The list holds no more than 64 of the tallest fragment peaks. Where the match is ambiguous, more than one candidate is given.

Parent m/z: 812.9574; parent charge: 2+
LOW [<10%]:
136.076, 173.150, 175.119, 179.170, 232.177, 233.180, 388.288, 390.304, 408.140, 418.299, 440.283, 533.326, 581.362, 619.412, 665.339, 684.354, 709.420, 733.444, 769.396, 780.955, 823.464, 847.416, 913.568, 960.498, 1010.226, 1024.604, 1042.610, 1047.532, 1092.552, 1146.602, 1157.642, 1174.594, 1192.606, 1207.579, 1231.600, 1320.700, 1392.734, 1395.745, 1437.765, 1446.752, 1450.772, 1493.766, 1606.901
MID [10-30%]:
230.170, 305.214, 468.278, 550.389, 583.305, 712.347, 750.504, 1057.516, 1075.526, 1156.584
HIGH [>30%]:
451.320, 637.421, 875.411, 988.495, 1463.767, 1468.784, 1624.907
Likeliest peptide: [TMTpro]-YDEYISVK[TMTpro]
Estimated confidence: 0.99
PTMs: a TMTpro tag on the N-terminus and a TMTpro tag on K8; Calculated mass: 1623.9005 Da; Intensity explained: 68%; Bond coverage: 7 of 7; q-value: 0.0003
Marked peaks: {"immonium Y": 136.08, "whole tag": 305.21, "int. DEY": 408.14, "a1": 440.28, "y1": 451.32, "b1": 468.28, "y2": 550.39, "b2": 583.31, "y3-H2O": 619.41, "y3": 637.42, "a3": 684.35, "b3": 712.35, "y4": 750.50, "a4": 847.42, "b4": 875.41, "y5": 913.57, "a5": 960.50, "b5": 988.50, "y6-H2O": 1024.60, "y6": 1042.61, "a6": 1047.53, "b6-H2O": 1057.52, "b6": 1075.53, "a7": 1146.60, "b7-H2O": 1156.58, "y7": 1157.64, "b7": 1174.59, "precursor": 1624.91}

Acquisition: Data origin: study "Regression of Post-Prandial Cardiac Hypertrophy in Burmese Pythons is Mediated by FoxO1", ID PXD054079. Derived from Python bivittatus. Sample conditions: material: heart ventricle tissue; mixed: pooled feeding timepoints (TMT multiplex). The enzyme used for digestion was trypsin. Data acquired on Q Exactive HF-X. Peaks come from MaxQuant's processed lists, in which most multiply charged fragments are given as 1+.